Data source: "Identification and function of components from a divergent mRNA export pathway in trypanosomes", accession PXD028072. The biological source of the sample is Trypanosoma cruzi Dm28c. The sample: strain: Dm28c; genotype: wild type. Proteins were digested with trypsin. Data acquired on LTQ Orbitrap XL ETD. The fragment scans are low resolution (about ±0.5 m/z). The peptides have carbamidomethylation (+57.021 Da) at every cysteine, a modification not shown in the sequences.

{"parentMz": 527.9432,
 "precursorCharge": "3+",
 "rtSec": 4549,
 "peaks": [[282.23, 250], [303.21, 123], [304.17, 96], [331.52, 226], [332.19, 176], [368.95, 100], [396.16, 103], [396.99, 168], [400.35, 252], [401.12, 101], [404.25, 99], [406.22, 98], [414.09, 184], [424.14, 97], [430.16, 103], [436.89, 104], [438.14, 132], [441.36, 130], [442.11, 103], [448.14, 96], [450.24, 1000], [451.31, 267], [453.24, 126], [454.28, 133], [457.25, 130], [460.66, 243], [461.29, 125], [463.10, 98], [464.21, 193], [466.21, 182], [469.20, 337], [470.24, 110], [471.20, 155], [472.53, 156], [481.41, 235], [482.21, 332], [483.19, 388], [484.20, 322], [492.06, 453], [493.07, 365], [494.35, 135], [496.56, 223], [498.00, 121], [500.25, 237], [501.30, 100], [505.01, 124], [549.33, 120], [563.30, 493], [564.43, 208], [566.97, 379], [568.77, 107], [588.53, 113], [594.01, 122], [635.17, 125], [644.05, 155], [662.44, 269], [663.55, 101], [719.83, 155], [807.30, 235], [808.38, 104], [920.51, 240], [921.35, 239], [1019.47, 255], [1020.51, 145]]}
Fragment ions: y2 +QR = 303.21, y3 +F = 450.24, y4 +L = 563.30, y5 +V = 662.44, b6 = 807.30, b6^2+ = 404.25, b7 +L = 920.51, b7^2+ = 460.66, b8 +V = 1019.47, b9^2+ +L = 566.97, y3 M+1 = 451.31, y4 M+1 = 564.43, y5 M+1 = 663.55, b6 M+1 = 808.38, b8 M+1 = 1020.51
Match: [+42.0106]-ELTEEYLVLFQR (55%)
Measured neutral mass: 1580.808 Da